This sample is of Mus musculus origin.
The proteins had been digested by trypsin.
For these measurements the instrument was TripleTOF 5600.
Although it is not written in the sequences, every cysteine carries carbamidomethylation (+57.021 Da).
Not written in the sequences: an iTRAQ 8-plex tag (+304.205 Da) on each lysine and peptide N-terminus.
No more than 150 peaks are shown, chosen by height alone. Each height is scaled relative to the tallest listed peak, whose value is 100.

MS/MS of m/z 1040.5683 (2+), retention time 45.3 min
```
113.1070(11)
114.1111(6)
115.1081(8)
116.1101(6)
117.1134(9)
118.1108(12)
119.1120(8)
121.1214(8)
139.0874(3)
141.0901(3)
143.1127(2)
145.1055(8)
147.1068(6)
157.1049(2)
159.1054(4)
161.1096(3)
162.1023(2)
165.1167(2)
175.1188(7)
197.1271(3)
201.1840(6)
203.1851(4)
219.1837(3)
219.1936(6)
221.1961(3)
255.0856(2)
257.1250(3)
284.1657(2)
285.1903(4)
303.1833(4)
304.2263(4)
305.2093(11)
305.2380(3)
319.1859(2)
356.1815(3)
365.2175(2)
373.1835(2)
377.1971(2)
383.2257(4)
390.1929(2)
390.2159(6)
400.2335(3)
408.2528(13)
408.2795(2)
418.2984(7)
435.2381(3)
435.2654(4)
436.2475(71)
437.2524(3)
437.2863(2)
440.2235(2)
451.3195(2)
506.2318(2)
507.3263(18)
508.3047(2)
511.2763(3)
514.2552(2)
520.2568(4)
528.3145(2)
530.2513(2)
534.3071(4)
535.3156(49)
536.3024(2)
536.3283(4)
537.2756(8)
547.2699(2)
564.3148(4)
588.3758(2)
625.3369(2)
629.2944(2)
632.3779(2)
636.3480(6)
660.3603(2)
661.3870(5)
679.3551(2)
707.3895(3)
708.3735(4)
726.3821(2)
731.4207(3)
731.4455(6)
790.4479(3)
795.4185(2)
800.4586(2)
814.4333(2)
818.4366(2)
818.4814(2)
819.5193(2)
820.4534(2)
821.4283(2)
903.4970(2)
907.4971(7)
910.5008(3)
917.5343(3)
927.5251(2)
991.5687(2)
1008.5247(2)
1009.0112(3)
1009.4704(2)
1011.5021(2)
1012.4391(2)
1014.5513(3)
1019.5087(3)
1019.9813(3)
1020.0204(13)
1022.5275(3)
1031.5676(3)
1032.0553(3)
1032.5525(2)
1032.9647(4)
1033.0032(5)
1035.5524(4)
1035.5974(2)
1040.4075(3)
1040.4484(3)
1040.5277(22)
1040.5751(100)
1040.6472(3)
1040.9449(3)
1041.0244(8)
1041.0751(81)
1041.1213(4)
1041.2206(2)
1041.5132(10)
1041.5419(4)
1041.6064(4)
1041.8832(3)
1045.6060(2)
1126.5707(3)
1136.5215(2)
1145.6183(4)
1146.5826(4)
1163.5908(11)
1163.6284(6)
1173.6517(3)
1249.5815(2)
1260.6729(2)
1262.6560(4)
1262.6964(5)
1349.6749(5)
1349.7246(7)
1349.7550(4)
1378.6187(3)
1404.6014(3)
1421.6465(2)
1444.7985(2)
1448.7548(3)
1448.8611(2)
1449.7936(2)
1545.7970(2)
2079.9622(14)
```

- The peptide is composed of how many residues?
  Residue count: 16.

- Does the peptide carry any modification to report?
  No.

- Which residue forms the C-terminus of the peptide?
  The residue is arginine (R).

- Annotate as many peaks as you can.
  y(1) (175.1188); y(2) (303.1833); y(3) (390.2159); y(4) (537.2756); y(5) (636.3480); y(6) (707.3895); y(7) (820.4534); y(8) (907.4971); y(9) (1035.5524); y(10) (1163.6284); y(11) (1262.6964); y(12) (1349.7246); y(13) (1448.7548); b(1) (436.2475); b(2) (535.3156); b(3) (632.3779); b(4) (731.4455); b(5) (818.4814); b(6) (917.5343); b(7) (1045.6060); b(8) (1173.6517); b(9) (1260.6729); b(11) (1444.7985); y(3)-NH3 (373.1835); y(4)-NH3 (520.2568); y(10)-H2O (1145.6183); y(10)-NH3 (1146.5826); y(15)-NH3 2+ (814.4333); b(5)-H2O (800.4586); a(1) (408.2528); a(2) (507.3263); parent-H2O 2+ (1031.5676); parent-NH3 2+ (1032.0553); parent 2+ (1040.5751); VP internal (197.1271); QQ internal (257.1250); VPVS internal (383.2257); cleaved tag (305.2093); reporter ion (113.1070); reporter ion (114.1111); reporter ion (115.1081); reporter ion (116.1101); reporter ion (117.1134); reporter ion (118.1108); reporter ion (119.1120); reporter ion (121.1214); b(1) isotope (437.2524); parent-NH3 2+ isotope (1032.5525)

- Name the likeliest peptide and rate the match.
  MVPVSVQQSLAVFSQR
Match confidence: fairly high